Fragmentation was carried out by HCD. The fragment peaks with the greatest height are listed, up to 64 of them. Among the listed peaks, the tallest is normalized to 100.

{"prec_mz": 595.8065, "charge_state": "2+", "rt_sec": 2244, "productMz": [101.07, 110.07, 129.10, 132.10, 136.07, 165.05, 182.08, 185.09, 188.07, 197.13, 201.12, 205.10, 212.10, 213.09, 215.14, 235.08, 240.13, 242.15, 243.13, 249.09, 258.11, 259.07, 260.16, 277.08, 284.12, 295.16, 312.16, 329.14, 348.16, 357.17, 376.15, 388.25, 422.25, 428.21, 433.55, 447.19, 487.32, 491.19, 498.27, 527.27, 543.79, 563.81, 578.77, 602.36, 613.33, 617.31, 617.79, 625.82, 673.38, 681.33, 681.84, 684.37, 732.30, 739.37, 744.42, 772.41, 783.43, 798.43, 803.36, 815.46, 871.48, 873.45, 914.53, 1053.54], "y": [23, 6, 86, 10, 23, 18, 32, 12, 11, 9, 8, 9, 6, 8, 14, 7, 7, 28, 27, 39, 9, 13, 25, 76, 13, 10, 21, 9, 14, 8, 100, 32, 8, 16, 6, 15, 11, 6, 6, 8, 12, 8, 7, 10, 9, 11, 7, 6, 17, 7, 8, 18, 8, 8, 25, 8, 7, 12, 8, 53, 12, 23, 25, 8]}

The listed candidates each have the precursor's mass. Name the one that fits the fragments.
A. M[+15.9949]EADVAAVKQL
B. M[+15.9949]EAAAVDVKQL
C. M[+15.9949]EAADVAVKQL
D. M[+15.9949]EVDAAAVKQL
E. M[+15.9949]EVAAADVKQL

E fits best.

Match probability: 0.99
Peak labels:
132.10	y1
260.16	y2
388.25	y3
487.32	y4
673.38	y6
744.42	y7
815.46	y8
914.53	y9
277.08	b2
376.15	b3
447.19	b4
803.36	b8
242.15	y2-H2O
243.13	y2-NH3
798.43	y8-NH3
213.09	b2-CH4SO
259.07	b2-H2O
312.16	b3-CH4SO
249.09	a2
348.16	a3
258.11	internal AAD
329.14	internal AAAD
357.17	internal AADV
101.07	Q immonium